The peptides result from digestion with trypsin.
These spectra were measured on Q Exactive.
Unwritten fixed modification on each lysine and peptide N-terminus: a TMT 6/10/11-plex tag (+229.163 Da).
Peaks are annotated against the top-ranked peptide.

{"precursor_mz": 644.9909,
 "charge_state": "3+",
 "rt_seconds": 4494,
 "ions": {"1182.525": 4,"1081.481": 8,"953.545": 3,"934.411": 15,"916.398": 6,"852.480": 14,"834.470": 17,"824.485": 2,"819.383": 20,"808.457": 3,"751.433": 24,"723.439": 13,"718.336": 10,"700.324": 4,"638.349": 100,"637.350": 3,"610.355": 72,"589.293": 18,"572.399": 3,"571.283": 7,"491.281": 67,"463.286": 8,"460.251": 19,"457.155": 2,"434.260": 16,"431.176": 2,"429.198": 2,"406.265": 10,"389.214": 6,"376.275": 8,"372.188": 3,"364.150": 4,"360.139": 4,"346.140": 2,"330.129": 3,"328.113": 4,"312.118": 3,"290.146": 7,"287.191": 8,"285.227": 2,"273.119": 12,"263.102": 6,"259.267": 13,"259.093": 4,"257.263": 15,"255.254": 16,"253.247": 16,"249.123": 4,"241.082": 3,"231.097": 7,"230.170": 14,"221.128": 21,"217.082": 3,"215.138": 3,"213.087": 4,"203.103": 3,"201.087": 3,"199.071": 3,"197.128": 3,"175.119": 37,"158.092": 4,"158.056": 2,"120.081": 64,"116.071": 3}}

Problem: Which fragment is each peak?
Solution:
* 120.081 = imm(F)
* 158.092 = y1-17
* 175.119 = y1
* 197.128 = internal-IT-18
* 199.071 = internal-DT-18
* 201.087 = internal-EA
* 203.103 = internal-TE-28
* 213.087 = internal-TE-18
* 215.138 = internal-IT
* 217.082 = internal-DT
* 221.128 = internal-TF-28
* 230.170 = tag ion
* 231.097 = internal-TE
* 241.082 = internal-EE-18
* 249.123 = internal-TF
* 259.093 = internal-EE
* 263.102 = internal-FD
* 273.119 = y2-17
* 287.191 = b1
* 290.146 = y2
* 312.118 = internal-EEA-18
* 330.129 = internal-EEA
* 346.140 = internal-TFD-18
* 360.139 = internal-TEE
* 364.150 = internal-TFD
* 372.188 = y3-17
* 389.214 = y3
* 406.265 = a2
* 429.198 = internal-EEAV
* 431.176 = internal-TEEA
* 434.260 = b2
* 460.251 = y4
* 463.286 = a3
* 491.281 = b3
* 571.283 = y5-18
* 589.293 = y5
* 610.355 = a4
* 638.349 = b4
* 700.324 = y6-18
* 718.336 = y6
* 723.439 = a5
* 751.433 = b5
* 819.383 = y7
* 824.485 = a6
* 834.470 = b6-18
* 852.480 = b6
* 916.398 = y8-18
* 934.411 = y8
* 1081.481 = y9
* 1182.525 = y10

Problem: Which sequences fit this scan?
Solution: GFGFITFDTEEAVDR, probability 99%

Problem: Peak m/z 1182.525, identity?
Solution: m/z 1182.525 is assigned as y10, that is, the last 10 residues (TFDTEEAVDR), charge 1+.

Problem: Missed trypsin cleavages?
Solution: No.

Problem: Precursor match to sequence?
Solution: Calc. m/z 644.9895, error +2.1 ppm.

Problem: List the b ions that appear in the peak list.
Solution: b1, b2, b3, b4, b5 and b6.